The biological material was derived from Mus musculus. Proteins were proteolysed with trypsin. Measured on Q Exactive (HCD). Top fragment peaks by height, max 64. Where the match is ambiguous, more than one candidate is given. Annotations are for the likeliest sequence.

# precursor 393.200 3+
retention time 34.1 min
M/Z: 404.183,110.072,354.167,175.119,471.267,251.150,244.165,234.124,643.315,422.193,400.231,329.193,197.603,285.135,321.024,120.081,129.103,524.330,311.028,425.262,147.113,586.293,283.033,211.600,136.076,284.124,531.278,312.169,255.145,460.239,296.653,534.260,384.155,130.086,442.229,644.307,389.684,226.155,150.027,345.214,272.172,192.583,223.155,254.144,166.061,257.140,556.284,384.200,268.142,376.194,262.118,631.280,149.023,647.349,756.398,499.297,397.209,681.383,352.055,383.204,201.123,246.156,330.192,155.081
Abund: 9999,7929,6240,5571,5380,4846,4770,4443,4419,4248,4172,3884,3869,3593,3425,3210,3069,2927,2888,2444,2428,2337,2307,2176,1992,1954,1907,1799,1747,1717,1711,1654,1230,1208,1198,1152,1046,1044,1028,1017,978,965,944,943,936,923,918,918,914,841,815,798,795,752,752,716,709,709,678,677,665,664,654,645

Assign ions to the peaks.
y1 +R 175.119, y2 +P 272.172, y3 +G 329.193, y4 +A 400.231, y5 +A 471.267, y6 +D 586.293, y7 +G 643.315, y8 +L 756.398, b2 +HF 285.135, b3 +H 422.193, b3^2 211.600, b4^2 +L 268.142, b5^2 +G 296.653, b6^2 +D 354.167, b7^2 +A 389.684, y2-NH3 255.145, y3-NH3 312.169, y4-NH3 383.204, b3-H2O 404.183, a2 257.140, int. GP 155.081, int. HL-CO 223.155, int. HL 251.150, immonium H 110.072, immonium F 120.081

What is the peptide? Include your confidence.
HFHLGDAAGPR (99%)

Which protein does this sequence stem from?
Zinc finger protein 444 (Zfp444, Q3TDV8), residues 30 to 40.

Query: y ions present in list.
y1, y2, y3, y4, y5, y6, y7 and y8.